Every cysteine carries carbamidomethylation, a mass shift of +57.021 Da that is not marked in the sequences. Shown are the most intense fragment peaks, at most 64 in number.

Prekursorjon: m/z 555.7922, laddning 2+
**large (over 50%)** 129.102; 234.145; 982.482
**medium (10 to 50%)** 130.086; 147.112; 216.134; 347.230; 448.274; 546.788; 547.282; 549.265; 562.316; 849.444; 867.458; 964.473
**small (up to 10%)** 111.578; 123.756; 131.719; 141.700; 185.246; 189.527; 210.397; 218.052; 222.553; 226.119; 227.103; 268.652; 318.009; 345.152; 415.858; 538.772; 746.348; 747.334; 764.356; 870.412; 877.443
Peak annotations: {"y1": 147.112, "y2": 234.145, "y3": 347.230, "y4": 448.274, "y5": 562.316, "y8": 867.458, "y9": 982.482, "b5": 549.265, "b7": 764.356, "b8": 877.443, "b9": 964.473, "y1-H2O": 129.102, "y1-NH3": 130.086, "y8-H2O": 849.444, "b2-H2O": 226.119, "b2-NH3": 227.103, "b7-H2O": 746.348, "b7-NH3": 747.334, "a2": 216.134, "prec-H2O++": 546.788, "prec-NH3++": 547.282}
Peptide call: KDGTFNTLSK
Certainty: high
Modified residues: none; Elemental formula: C48H79N13O17; Calculated monoisotopic mass: 1109.5717 Da; Precursor mass error: -1.7 ppm; Share of listed intensity explained: 84%; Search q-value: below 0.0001; Protein's organism: Flavobacterium johnsoniae

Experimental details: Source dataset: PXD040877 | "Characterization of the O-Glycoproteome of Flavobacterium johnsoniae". The sample analysed here came from Flavobacterium johnsoniae UW101. Recorded for this sample: strain: UW101; extract: SDS-PAGE gel bands, trypsin digest. The proteins had been digested by trypsin. Source instrument: Orbitrap Fusion Lumos.